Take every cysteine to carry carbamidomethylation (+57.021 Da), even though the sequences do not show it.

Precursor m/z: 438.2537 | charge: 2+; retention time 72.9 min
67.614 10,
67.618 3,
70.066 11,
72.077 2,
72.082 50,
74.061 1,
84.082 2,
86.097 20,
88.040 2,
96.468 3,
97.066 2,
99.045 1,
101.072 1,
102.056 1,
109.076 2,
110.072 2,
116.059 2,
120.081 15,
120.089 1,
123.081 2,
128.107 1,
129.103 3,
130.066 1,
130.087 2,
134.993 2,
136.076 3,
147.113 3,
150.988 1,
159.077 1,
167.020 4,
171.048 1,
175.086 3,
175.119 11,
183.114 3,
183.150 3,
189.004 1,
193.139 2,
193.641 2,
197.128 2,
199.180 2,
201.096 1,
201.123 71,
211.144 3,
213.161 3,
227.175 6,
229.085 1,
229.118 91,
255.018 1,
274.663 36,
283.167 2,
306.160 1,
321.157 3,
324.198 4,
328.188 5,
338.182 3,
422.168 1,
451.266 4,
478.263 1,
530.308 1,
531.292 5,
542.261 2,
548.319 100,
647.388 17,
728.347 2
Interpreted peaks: 175.119 = y1 +R, 338.182 = y2 +Y, 451.266 = y3 +L, 548.319 = y4 +P, 274.663 = y4(2+), 647.388 = y5 +V, 324.198 = y5(2+), 229.118 = b2 +DL, 328.188 = b3 +V, 321.157 = y2-17, 530.308 = y4-18, 531.292 = y4-17, 88.040 = a1, 201.123 = a2, 183.150 = internal-PL-28, 197.128 = internal-VP, 211.144 = internal-PL, 213.161 = internal-LV, 70.066 = immonium P, 72.082 = immonium V, 86.097 = immonium L/I, 136.076 = immonium Y
Top hit: DLVPLYR
Posterior probability: 0.95
Competing matches: nothing close
Cleavages seen: 5 of 6
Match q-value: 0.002
Source protein: Copa-1 (WBGene00093474, A0A2A6BLS7)
Residues: 1511-1517
Organism: Pristionchus pacificus
Precursor neutral mass: 874.493 Da
Residues the ladder does not order: D1-L2

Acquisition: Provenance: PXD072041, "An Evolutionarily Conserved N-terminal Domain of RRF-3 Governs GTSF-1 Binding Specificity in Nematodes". Species listed for the study: Caenorhabditis briggsae and Pristionchus pacificus. Conditions of this sample: material: whole animals (gravid adults); genotype: wild type; treatment: IgG control (rabbit IgG); time: adult; extract: immunoprecipitation. Proteins were digested with trypsin. Acquisition: HCD on Q Exactive Plus.